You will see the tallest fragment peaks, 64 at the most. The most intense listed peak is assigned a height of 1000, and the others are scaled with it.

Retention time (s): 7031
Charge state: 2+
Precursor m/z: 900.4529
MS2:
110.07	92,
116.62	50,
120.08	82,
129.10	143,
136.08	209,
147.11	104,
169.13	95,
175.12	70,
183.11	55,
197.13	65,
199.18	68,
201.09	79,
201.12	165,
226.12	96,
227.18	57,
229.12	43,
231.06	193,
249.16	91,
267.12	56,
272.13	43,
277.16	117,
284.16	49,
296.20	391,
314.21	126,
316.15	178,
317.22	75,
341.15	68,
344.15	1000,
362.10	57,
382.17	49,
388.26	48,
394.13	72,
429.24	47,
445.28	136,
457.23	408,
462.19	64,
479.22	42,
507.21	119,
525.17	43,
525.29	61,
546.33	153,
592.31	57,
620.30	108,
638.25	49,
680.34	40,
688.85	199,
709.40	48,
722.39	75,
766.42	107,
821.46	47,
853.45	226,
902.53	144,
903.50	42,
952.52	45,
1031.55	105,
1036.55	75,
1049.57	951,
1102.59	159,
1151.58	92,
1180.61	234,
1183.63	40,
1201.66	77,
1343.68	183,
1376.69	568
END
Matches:
* DDIIYMPVSGYTGAGLK [0.99]
Mods: none
Formula: C81H126N18O26S
Monoisotopic mass: 1798.8811 Da
Error: +5.6 ppm
Bond coverage: 14 of 16
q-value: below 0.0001
Ion assignments: 147.11 (y1); 317.22 (y3); 388.26 (y4); 445.28 (y5); 546.33 (y6); 709.40 (y7); 766.42 (y8); 853.45 (y9); 952.52 (y10); 1049.57 (y11); 525.29 (y11++); 1180.61 (y12); 1343.68 (y13); 231.06 (b2); 344.15 (b3); 457.23 (b4); 620.30 (b5); 129.10 (y1-H2O); 1031.55 (y11-H2O); 316.15 (a3); 429.24 (a4); 169.13 (int(PV-CO)); 197.13 (int(PV)); 199.18 (int(II-CO)); 201.12 (int(DI-CO)); 227.18 (int(II)); 229.12 (int(DI)); 249.16 (int(IY-CO)); 277.16 (int(IY)); 284.16 (int(PVS)); 136.08 (imm Y)

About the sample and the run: organism=Candida albicans. Protease: trypsin. Instrument = LTQ Orbitrap Elite; fragmentation = HCD.